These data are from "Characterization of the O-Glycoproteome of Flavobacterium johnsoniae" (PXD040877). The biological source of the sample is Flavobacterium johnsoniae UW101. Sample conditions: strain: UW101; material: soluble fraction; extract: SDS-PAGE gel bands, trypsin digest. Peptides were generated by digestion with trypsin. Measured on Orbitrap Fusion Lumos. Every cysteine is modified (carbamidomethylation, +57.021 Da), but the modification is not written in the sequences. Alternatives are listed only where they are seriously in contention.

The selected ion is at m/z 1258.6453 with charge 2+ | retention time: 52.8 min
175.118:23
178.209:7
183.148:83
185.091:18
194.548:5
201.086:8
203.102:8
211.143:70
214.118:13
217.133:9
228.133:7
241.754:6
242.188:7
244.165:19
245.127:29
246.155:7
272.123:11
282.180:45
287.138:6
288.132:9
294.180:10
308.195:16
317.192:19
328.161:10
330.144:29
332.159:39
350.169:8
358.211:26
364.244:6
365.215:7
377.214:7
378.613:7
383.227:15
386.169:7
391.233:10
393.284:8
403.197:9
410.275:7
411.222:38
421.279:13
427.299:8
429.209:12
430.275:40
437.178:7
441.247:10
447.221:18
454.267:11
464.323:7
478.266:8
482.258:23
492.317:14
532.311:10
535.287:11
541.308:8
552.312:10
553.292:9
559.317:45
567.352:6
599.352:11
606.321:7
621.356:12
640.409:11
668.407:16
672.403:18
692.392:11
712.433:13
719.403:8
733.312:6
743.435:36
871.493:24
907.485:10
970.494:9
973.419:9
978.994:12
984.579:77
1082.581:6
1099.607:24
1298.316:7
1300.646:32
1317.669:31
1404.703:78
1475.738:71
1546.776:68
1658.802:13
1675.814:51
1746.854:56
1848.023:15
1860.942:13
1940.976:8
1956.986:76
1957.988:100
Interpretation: TTFPLPLAEAASW[Dioxidation]DLQAIELAAR (90%)
Mods: dioxidation on W13
Calculated mass: 2515.2959 Da
Share of listed intensity explained: 76%
Cleavages seen: 20 of 22
Residues the ladder does not order: P6-L7
Explained peaks: 175.118 (y1); 183.148 (int PL-CO); 185.091 (b2-H2O); 201.086 (int AE); 203.102 (b2); 211.143 (int PL); 217.133 (int FP-CO); 245.127 (int FP); 246.155 (y2); 272.123 (int AEA); 282.180 (int PLA); 308.195 (int PLP); 317.192 (y3); 332.159 (b3-H2O); 350.169 (b3); 358.211 (int FPL); 411.222 (int PLAE); 421.279 (int PLPL); 429.209 (b4-H2O); 430.275 (y4); 447.221 (b4); 482.258 (int PLAEA); 492.317 (int PLPLA); 541.308 (y5-H2O); 553.292 (int PLAEAA); 559.317 (y5); 621.356 (int PLPLAE); 672.403 (y6); 743.435 (y7); 871.493 (y8); 970.494 (y18-NH3^2); 978.994 (y18^2); 984.579 (y9); 1082.581 (y10-NH3); 1099.607 (y10); 1300.646 (y11-NH3); 1317.669 (y11); 1404.703 (y12); 1475.738 (y13); 1546.776 (y14); 1658.802 (y15-NH3); 1675.814 (y15); 1746.854 (y16); 1956.986 (y18); 1957.988 (b18)